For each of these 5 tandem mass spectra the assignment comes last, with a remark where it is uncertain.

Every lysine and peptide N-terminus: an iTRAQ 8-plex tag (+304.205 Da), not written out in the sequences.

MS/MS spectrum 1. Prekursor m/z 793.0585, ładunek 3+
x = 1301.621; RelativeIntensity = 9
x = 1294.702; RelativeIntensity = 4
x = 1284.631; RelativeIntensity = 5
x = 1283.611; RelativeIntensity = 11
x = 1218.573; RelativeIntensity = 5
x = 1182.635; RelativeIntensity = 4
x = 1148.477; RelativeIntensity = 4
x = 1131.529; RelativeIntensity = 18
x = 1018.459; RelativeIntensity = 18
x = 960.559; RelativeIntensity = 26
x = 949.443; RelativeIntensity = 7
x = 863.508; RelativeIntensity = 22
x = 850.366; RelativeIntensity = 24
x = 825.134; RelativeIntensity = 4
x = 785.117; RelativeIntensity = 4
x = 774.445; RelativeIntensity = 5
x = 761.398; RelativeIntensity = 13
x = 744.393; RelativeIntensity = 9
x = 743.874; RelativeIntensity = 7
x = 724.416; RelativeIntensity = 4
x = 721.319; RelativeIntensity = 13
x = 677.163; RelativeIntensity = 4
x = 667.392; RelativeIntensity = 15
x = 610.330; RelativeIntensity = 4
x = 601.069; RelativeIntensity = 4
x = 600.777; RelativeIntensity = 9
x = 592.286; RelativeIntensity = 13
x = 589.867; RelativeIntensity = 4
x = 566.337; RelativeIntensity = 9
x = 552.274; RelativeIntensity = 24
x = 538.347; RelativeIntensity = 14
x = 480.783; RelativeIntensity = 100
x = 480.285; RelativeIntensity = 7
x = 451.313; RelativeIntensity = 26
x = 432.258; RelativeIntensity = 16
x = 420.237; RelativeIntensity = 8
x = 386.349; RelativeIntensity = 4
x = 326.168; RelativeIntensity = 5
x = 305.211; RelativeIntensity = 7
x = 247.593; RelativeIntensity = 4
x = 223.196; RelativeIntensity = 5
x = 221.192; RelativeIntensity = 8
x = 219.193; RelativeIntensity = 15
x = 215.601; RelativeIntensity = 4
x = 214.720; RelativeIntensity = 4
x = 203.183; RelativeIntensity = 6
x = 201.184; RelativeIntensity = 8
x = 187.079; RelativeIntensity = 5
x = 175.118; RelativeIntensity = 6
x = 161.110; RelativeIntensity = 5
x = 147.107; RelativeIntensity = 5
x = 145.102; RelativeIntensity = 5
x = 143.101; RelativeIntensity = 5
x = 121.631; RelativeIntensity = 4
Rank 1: DGDEEVS[+79.9663]LSTPPVESK - 0.80; alternatively DGDEEVSLS[+79.9663]TPPVESK - 0.15; alternatively DGDEEVSLST[+79.9663]PPVESK - 0.05
The doubt is over which residue is modified.
Labelled peaks (best match): 451.313 -> y1 +K | 538.347 -> y2 +S | 667.392 -> y3 +E | 863.508 -> y5 +PV | 432.258 -> y5 2+ | 960.559 -> y6 +P | 480.783 -> y6 2+ | 420.237 -> b1 +D | 592.286 -> b3 +GD | 721.319 -> b4 +E | 850.366 -> b5 +E | 949.443 -> b6 +V | 1018.459 -> b7-H3PO4 | 1131.529 -> b8-H3PO4 | 1218.573 -> b9-H3PO4 | 326.168 -> internal PVE | 305.211 -> whole tag

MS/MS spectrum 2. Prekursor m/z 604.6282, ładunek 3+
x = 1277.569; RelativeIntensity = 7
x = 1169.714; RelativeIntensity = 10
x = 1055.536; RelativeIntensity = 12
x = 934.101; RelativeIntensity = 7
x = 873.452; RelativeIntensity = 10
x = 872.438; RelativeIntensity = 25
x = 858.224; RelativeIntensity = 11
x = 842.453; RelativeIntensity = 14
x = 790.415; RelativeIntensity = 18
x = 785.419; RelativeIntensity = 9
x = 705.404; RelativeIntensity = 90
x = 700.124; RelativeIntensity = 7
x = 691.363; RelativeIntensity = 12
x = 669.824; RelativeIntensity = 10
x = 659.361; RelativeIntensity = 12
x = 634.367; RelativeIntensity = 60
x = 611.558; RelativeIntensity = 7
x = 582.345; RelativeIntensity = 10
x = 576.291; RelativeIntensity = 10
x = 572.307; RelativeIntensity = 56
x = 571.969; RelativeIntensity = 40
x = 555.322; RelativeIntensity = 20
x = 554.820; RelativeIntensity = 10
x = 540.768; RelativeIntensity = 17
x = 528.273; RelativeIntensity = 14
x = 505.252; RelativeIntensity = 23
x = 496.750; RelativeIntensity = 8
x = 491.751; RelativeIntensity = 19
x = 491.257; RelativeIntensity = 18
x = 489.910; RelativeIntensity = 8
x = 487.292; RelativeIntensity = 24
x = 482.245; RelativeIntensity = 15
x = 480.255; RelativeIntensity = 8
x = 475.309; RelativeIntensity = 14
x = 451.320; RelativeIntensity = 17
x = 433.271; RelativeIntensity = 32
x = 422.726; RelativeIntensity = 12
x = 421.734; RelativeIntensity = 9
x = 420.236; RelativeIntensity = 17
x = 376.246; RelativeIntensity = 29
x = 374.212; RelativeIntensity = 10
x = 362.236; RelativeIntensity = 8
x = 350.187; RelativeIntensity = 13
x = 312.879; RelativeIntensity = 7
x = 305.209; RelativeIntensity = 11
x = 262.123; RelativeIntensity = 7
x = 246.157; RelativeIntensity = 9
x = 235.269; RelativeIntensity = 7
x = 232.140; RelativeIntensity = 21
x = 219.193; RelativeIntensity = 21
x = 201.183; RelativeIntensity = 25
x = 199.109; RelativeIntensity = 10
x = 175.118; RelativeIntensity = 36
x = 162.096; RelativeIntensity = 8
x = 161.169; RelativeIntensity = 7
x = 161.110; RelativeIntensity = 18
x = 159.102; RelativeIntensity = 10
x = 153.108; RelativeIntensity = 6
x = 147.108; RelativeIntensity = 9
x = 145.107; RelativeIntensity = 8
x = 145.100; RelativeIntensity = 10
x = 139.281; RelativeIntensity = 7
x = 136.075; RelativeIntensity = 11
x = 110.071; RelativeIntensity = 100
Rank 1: AGPEGS[+79.9663]SHAFLQAR - 0.75; alternatively AGPEGSS[+79.9663]HAFLQAR - 0.25
The doubt is over which residue is modified.
Labelled peaks (best match): 175.118 -> y1 +R | 246.157 -> y2 +A | 374.212 -> y3 +Q | 487.292 -> y4 +L | 634.367 -> y5 +F | 705.404 -> y6 +A | 842.453 -> y7 +H | 421.734 -> y7 2+ | 376.246 -> b1 +A | 433.271 -> b2 +G | 659.361 -> b4 +PE | 1055.536 -> y10-H3PO4 | 528.273 -> y10-H3PO4 2+ | 669.824 -> y13-H3PO4 2+ | 785.419 -> b6-H3PO4 | 872.438 -> b7-H3PO4 | 505.252 -> b8-H3PO4 2+ | 540.768 -> b9-H3PO4 2+ | 571.969 -> parent-H3PO4 3+ | 110.071 -> H immonium | 305.209 -> whole tag | 572.307 -> parent-H3PO4 3+ isotope

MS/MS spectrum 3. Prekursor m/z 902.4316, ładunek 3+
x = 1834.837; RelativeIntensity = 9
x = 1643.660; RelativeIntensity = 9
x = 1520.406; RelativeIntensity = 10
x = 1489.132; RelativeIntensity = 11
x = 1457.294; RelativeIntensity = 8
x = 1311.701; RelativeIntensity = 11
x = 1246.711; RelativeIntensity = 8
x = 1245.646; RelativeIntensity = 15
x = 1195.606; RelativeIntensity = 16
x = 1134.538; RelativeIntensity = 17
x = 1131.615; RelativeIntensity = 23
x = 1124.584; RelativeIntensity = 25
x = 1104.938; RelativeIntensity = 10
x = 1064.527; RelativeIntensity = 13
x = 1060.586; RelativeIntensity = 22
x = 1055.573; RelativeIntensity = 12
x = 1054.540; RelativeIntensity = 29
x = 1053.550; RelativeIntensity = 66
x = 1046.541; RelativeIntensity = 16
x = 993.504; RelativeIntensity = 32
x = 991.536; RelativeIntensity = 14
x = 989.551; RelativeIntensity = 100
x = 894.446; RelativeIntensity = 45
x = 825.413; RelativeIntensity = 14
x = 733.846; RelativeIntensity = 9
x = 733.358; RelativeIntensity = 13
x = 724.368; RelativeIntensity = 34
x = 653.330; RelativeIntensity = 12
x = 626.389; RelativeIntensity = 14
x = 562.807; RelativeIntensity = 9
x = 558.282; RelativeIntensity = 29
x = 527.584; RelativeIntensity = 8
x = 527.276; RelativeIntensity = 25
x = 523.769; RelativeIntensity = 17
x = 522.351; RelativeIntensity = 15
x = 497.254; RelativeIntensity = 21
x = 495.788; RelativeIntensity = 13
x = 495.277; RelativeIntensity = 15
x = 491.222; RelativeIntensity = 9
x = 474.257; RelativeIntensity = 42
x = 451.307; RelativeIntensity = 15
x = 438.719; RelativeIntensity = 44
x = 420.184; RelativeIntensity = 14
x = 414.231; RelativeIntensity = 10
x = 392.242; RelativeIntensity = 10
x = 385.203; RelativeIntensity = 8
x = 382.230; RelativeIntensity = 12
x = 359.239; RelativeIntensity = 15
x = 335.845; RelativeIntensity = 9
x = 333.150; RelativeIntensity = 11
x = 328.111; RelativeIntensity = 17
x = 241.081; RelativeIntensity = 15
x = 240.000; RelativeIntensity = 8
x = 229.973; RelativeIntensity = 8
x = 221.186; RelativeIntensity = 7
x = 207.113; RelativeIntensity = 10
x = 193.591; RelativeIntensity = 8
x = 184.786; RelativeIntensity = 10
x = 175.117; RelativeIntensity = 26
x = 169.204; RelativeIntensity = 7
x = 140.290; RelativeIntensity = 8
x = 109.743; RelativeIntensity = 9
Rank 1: SSSSATS[+79.9663]VASFNAAPEHM[+15.9949]AIAIR - 0.85; alternatively SSSSATSVAS[+79.9663]FNAAPEHM[+15.9949]AIAIR - 0.10
The doubt is over which residue is modified.
Labelled peaks (best match): 175.117 -> y1 +R | 359.239 -> y3 +AI | 414.231 -> y7 2+ | 1053.550 -> y9 +PE | 527.276 -> y9 2+ | 1124.584 -> y10 +A | 562.807 -> y10 2+ | 1195.606 -> y11 +A | 392.242 -> b1 +S | 653.330 -> b4 +SSS | 724.368 -> b5 +A | 825.413 -> b6 +T | 382.230 -> y7-CH4SO 2+ | 989.551 -> y9-CH4SO | 495.277 -> y9-CH4SO 2+ | 1060.586 -> y10-CH4SO | 1131.615 -> y11-CH4SO | 894.446 -> b7-H3PO4 | 993.504 -> b8-H3PO4 | 1064.527 -> b9-H3PO4 | 420.184 -> internal ASFN

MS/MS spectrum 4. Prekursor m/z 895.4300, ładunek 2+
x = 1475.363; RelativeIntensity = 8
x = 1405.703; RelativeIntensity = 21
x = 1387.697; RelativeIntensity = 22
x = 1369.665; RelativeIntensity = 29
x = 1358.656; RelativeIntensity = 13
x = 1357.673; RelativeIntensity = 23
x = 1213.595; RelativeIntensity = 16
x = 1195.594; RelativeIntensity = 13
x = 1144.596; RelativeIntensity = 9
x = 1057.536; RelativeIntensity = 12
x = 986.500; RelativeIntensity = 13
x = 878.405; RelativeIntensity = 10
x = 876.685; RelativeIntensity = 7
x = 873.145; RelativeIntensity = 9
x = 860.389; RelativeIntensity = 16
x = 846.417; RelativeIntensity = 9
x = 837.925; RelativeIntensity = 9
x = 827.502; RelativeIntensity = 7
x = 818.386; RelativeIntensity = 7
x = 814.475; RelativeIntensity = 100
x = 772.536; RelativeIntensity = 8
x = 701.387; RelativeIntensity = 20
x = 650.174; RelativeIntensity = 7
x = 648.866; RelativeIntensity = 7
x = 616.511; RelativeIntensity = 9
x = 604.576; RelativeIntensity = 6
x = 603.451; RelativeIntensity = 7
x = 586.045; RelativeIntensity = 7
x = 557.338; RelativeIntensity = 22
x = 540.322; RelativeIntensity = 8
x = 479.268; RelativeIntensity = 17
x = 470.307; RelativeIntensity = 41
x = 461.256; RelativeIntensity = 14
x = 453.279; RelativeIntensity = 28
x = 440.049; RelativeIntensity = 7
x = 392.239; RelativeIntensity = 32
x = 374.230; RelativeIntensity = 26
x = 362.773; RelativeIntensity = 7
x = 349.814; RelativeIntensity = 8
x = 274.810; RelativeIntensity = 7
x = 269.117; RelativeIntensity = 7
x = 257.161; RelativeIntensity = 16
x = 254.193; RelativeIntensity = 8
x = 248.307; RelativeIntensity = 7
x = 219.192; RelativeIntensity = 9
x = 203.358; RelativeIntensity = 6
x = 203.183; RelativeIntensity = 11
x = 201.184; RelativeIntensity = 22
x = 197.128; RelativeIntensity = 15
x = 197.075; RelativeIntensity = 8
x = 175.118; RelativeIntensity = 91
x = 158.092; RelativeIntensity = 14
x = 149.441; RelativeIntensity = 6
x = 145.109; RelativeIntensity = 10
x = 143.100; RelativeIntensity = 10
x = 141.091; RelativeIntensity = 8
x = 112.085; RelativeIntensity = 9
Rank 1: SSS[+79.9663]SAGDLGSSPVVR - 0.75; alternatively SS[+79.9663]SSAGDLGSSPVVR - 0.10; alternatively SSSS[+79.9663]AGDLGSSPVVR - 0.05
The doubt is over which residue is modified.
Labelled peaks (best match): 175.118 -> y1 +R | 470.307 -> y4 +PVV | 557.338 -> y5 +S | 701.387 -> y7 +GS | 814.475 -> y8 +L | 1144.596 -> y12 | 392.239 -> b1 +S | 479.268 -> b2 +S | 158.092 -> y1-NH3 | 257.161 -> y2-NH3 | 453.279 -> y4-NH3 | 540.322 -> y5-NH3 | 1213.595 -> y13-H3PO4 | 461.256 -> b2-H2O | 878.405 -> b7-H3PO4 | 197.128 -> internal PV | 112.085 -> R-NH3 immonium

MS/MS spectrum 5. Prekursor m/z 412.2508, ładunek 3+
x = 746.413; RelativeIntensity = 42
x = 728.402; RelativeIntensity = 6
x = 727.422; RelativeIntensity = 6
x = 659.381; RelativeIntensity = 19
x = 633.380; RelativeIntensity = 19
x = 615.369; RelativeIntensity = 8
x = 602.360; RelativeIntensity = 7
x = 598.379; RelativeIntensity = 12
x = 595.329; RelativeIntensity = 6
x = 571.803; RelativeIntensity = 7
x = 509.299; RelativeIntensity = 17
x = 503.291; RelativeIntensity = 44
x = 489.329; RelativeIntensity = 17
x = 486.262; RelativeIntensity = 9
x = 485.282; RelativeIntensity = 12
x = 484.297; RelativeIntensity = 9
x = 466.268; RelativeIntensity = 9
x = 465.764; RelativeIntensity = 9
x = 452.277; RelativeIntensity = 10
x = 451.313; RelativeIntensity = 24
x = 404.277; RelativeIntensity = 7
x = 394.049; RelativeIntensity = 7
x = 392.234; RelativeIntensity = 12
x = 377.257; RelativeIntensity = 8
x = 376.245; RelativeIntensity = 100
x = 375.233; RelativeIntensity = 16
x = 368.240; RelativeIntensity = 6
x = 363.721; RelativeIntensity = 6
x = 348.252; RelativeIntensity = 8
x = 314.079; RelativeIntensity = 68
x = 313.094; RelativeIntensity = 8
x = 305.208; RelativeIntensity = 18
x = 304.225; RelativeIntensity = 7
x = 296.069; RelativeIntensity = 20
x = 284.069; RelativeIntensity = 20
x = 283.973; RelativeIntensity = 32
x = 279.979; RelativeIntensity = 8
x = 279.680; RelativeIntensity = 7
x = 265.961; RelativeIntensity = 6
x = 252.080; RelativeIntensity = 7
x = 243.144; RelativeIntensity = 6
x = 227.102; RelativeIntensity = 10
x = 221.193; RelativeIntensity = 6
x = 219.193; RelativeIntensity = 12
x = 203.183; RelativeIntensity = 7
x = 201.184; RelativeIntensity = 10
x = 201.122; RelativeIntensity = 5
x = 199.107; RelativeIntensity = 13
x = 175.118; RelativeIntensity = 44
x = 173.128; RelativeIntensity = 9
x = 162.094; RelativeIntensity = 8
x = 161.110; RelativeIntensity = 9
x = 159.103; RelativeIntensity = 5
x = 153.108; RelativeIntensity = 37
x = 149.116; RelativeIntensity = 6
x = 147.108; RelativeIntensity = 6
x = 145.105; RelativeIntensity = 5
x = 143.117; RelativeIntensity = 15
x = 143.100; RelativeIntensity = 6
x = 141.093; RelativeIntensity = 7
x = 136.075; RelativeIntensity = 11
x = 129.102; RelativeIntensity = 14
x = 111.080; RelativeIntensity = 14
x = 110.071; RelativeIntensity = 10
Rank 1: AISGVQTVR - 0.99
Labelled peaks: 175.118 -> y1 +R | 375.233 -> y3 +TV | 503.291 -> y4 +Q | 602.360 -> y5 +V | 659.381 -> y6 +G | 746.413 -> y7 +S | 376.245 -> b1 +A | 489.329 -> b2 +I | 633.380 -> b4 +SG | 485.282 -> y4-H2O | 486.262 -> y4-NH3 | 243.144 -> y4-H2O 2+ | 728.402 -> y7-H2O | 615.369 -> b4-H2O | 348.252 -> a1

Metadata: Sample from Phaeodactylum tricornutum. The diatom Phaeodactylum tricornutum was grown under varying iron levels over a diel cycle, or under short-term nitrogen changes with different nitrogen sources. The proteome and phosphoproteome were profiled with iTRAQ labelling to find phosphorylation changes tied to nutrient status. The peptides come from proteins digested with trypsin. The peptides were measured on LTQ Orbitrap Velos.